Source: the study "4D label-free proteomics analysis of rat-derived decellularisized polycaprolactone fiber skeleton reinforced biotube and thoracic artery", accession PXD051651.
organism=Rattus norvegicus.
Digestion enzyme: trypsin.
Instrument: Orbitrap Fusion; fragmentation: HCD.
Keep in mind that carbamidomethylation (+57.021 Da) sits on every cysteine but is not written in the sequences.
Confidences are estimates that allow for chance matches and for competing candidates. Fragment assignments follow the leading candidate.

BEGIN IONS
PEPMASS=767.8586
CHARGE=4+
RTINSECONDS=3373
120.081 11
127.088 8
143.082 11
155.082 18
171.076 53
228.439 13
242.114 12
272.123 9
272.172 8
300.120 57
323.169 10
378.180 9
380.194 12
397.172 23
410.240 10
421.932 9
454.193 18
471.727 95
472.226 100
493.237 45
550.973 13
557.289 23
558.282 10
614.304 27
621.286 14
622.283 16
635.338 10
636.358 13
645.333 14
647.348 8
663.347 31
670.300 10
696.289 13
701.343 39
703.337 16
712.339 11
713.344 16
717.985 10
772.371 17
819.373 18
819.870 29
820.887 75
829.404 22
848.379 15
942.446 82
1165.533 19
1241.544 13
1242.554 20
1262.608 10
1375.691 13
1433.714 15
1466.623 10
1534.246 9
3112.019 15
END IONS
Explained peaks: F immonium at 120.081, GAP(+15.99) internal at 242.114, y2 at 272.172, GEP(+15.99) internal at 300.120, b4-H2O at 323.169, y8-NH3^2+ at 378.180, QGPP internal at 380.194, PGEP(+15.99) internal at 397.172, PGEP(+15.99)G internal at 454.193, y10^2+ at 471.727, y10^2+ M+1 at 472.226, P(+15.99)GPPGA internal at 493.237, y5 at 557.289, y6 at 614.304, y13^2+ at 621.286, b8-H2O at 645.333, b8 at 663.347, y7 at 701.343, y8 at 772.371, y9 at 829.404, y10 at 942.446, y13 at 1241.544, b14 at 1262.608
Sequence: GLP(+15.99)GPPGAP(+15.99)GPQGFQGPPGEP(+15.99)GEP(+15.99)GASGPMGPR
Confidence: 20%
Next best: GLP(+15.99)GPPGAPGPQGFQGPP(+15.99)GEP(+15.99)GEP(+15.99)GASGPMGPR 15%
Too few site-determining ions to place the modification firmly.